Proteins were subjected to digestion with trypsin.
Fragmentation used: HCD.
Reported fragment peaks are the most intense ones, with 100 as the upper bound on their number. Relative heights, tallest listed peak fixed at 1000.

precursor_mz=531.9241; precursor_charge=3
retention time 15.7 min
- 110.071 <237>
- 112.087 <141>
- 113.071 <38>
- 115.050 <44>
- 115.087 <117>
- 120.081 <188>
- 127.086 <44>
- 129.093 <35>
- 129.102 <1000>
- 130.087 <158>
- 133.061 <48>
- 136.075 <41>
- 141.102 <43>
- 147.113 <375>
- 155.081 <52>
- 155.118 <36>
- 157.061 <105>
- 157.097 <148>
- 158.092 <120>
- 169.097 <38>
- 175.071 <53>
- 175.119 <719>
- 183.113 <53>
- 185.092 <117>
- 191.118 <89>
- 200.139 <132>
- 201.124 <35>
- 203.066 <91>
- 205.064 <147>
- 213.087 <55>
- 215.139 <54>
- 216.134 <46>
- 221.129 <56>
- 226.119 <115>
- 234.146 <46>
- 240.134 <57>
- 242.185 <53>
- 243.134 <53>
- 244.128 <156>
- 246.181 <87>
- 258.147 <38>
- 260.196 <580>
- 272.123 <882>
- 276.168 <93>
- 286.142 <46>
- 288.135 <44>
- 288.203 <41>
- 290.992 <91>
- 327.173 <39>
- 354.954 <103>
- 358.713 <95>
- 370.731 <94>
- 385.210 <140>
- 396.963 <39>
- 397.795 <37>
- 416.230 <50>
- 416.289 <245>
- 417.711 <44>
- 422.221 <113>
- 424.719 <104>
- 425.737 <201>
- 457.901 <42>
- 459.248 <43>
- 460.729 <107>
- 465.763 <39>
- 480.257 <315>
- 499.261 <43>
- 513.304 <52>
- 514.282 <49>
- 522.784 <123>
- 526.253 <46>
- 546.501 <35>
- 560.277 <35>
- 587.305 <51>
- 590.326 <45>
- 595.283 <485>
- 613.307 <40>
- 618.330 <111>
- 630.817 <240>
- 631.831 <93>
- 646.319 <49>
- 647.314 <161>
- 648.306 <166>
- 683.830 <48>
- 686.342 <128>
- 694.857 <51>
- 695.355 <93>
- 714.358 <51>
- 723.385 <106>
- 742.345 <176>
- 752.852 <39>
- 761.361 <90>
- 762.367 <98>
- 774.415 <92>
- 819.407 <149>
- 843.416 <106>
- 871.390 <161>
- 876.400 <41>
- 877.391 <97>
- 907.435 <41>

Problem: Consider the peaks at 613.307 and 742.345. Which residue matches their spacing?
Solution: Gap 129.038: glutamate (E), residue mass 129.043.

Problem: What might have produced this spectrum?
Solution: NIRDNEEKDSAFR (prob. 0.99)

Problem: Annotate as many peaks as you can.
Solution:
ion	m/z
Imm-R-NH3	112.087
Imm-F	120.081
y(1)-NH3	158.092
y(1)	175.119
a(2)	200.139
y(7)-H2O^2+	417.711
y(4)	480.257
b(4)	499.261
parent-NH3^3+	526.253
y(5)	595.283
b(5)	613.307
y(11)^2+	683.830
a(6)	714.358
y(6)	723.385
b(6)	742.345
b(7)	871.390

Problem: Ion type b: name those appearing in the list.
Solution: b4, b5, b6 and b7.

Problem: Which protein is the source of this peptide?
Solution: Transportin-1 (TNPO1, Q92973), residues 811 to 823; the same sequence is also encoded elsewhere (other genes: 1).

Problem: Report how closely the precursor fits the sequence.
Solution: Theory gives m/z 531.9254; the error is then -2.4 ppm.

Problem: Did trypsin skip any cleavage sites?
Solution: Number missed: 2, directly after R3 and K8.